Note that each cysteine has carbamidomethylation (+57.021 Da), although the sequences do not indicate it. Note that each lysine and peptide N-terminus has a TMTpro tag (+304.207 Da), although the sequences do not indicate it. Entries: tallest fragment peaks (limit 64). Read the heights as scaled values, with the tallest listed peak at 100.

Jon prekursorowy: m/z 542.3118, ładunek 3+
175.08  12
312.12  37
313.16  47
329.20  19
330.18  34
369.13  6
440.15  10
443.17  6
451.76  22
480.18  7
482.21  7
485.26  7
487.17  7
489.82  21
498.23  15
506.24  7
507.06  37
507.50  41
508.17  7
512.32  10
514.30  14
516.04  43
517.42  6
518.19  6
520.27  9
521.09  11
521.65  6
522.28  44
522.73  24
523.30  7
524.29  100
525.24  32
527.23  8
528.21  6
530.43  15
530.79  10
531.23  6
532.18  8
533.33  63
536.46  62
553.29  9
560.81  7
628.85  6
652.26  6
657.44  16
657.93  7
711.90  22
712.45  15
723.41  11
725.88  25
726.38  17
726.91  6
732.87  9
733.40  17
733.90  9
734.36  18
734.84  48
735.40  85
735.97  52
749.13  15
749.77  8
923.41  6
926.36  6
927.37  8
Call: RPASGEAVLAGHR (confidence 0.98)
Modified residues: only the fixed ones
Calculated monoisotopic mass: 1623.9130 Da
Share of listed intensity explained: 20%
Bond coverage: 7 of 12
Source protein: NADH-quinone oxidoreductase (KY5_4713, A0A291QDF5)
Position in protein: 719-731
Protein's organism: Streptomyces formicae
Observed mass: 1623.914 Da
Ion assignments:
m/z 175.08: y1
m/z 312.12: y2
m/z 369.13: y3
m/z 440.15: y4
m/z 451.76: b6(2+)
m/z 489.82: y10-H2O(2+)
m/z 530.43: a2
m/z 536.46: prec-H2O(3+)
m/z 553.29: y5
m/z 628.85: b10(2+)
m/z 652.26: y6
m/z 657.44: b11(2+)
m/z 723.41: y7
m/z 725.88: b12(2+)

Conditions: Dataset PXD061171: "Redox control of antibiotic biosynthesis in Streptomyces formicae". The sample under study is from Streptomyces formicae. The sample: material: whole-cell biomass; medium: SFM agar; time: 5 days growth. Proteolysis: trypsin. Instrument: Orbitrap Eclipse, CID. MS2 resolution: low (0.5 m/z tolerance).